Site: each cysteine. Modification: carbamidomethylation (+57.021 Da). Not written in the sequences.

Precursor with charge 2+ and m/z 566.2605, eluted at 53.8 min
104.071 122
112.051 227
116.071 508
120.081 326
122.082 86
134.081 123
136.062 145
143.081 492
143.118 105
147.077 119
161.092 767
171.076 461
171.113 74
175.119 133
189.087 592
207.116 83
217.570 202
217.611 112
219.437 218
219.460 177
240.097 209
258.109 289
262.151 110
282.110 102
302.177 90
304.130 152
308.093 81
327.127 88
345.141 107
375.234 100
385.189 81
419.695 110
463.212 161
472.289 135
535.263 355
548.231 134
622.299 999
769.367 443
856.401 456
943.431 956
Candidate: STSSFSCLSR (prob. 99%)
PTMs: only the fixed ones
Theoretical neutral mass: 1130.5026 Da
Matched intensity: 63%
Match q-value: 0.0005
Organism: Homo sapiens
Neutral mass: 1130.506 Da
Order taken from the database: S1-T2
Labelled peaks:
120.081  Imm-F
161.092  a2
171.076  b2-H2O
175.119  y1
189.087  b2
258.109  b3-H2O
262.151  y2
345.141  b4-H2O
375.234  y3
385.189  y6^2+
419.695  y7-H2O^2+
463.212  y8-H2O^2+
535.263  y4
622.299  y5
769.367  y6
856.401  y7
943.431  y8

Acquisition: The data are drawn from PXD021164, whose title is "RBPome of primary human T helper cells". The sample is from Homo sapiens. Recorded for this sample: material: CD4+ T helper cells (TH0 culture); treatment: no UV crosslinking; extract: oligo-dT RNA interactome capture eluate, RNase treated. Digestion protease: trypsin. Instrument: Q Exactive HF, HCD.